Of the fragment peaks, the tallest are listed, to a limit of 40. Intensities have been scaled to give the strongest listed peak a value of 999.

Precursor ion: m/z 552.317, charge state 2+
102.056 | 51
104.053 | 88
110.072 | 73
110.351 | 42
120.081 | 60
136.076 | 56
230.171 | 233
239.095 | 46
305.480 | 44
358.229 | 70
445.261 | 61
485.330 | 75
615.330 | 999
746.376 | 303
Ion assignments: {"104.053": "M immonium", "230.171": "intact tag", "358.229": "b1", "615.330": "b4", "746.376": "b5"}
Possible identities:
- (+229.16)-QAADMILL - 50%

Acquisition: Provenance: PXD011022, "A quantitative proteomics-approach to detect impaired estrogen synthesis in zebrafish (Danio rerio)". The sample was taken from Danio rerio. Sample conditions: material: liver; time: 21 days exposure. Protein digestion was performed with trypsin. Spectra were acquired on Q Exactive.